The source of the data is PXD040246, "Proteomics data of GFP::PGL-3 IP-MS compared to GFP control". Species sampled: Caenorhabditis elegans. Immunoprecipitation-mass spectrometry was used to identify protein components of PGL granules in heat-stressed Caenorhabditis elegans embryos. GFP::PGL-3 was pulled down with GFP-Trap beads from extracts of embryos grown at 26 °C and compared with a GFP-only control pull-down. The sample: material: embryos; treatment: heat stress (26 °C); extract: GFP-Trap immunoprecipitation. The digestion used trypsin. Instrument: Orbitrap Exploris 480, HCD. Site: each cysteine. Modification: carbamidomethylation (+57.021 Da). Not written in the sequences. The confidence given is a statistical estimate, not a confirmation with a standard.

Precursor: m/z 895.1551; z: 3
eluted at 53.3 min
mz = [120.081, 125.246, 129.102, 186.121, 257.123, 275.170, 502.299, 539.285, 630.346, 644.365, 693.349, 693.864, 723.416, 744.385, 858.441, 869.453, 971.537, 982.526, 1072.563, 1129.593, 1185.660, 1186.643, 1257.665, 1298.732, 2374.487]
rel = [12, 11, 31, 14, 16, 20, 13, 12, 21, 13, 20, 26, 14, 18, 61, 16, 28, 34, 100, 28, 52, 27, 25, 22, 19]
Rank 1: KNPAQTTQLFQQLITINNQNLQK
Estimated probability: 0.99
Runners-up: none in contention
Modifications: none | Formula: C117H195N35O37 | Precursor mass error: -0.7 ppm | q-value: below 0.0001 | Taxon: Caenorhabditis elegans | Order not shown by the fragments: K1-Q5, T6-Q8, N20-L21, Q22-K23
Fragment matches: immonium F = 120.081 | y1-H2O = 129.102 | y3-NH3++ = 186.121 | internal-QQ = 257.123 | y2 = 275.170 | y4 = 502.299 | b5 = 539.285 | y5 = 630.346 | b12++ = 693.349 | y6 = 744.385 | y7 = 858.441 | b8 = 869.453 | y8 = 971.537 | b9 = 982.526 | y9 = 1072.563 | b10 = 1129.593 | y10 = 1185.660 | b11 = 1257.665 | y11 = 1298.732